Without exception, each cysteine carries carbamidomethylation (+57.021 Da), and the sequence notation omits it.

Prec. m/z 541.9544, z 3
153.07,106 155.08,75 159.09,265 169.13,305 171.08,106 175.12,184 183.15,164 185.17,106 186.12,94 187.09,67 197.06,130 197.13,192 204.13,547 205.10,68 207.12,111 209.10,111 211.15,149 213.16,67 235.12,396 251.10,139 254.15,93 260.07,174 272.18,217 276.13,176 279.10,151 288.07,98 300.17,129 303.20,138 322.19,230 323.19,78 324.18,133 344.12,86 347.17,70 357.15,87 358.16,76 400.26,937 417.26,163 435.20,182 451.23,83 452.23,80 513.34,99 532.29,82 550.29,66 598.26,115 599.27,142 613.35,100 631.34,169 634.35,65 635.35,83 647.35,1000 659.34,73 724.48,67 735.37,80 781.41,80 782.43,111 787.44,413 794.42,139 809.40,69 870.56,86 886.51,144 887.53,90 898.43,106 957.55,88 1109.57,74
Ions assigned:
| m/z | ion |
|---|---|
| 251.10 | a2 |
| 279.10 | b2 |
| 417.26 | y3 |
| 532.29 | y4 |
| 613.35 | y5-H2O |
| 787.44 | y7 |
| 886.51 | y8 |
| 957.55 | y9 |
ID: YDLAGFAVGVVDNRK (0.90)
Elemental formula: C73H114N20O22 | Theoretical neutral mass: 1622.8417 Da | Error: -0.2 ppm | Share of listed intensity explained: 12% | Protein match: Trifunctional purine biosynthetic protein adenosine-3 (A0A8R1WJ54) | Location: 585-599 | Neutral mass: 1622.841 Da

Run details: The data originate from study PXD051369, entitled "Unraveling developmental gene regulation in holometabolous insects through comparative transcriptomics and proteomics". Species: Bombyx mori. Protease: trypsin. Run on Orbitrap Exploris 480, fragmented with HCD.